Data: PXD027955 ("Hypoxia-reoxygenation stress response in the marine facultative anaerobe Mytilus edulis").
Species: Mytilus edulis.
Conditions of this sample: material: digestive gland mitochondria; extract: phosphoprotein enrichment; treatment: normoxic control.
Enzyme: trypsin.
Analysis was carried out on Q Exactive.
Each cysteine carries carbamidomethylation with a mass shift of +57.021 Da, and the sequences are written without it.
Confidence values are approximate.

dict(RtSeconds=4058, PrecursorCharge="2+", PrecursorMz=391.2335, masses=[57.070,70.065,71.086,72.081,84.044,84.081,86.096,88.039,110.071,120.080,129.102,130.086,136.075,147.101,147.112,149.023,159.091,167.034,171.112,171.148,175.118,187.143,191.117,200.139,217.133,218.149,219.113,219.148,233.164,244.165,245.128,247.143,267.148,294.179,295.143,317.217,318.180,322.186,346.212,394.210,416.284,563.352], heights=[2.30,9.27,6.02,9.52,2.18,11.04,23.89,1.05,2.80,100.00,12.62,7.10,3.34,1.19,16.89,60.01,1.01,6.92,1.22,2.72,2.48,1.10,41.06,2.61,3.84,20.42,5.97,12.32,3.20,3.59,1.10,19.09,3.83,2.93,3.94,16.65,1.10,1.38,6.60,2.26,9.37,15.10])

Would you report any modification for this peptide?
No reportable modification.

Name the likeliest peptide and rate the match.
AFFVVAK (0.99)

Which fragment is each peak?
{"immonium V": 72.081, "immonium K-17": 84.081, "immonium F": 120.080, "y1-18": 129.102, "y1-17": 130.086, "y1": 147.112, "internal-VA": 171.112, "a2": 191.117, "y2-18": 200.139, "y2": 218.149, "b2": 219.113, "internal-FV-28": 219.148, "internal-FV": 247.143, "internal-FF-28": 267.148, "internal-FF": 295.143, "y3": 317.217, "internal-FVV": 346.212, "internal-FFV": 394.210, "y4": 416.284, "y5": 563.352}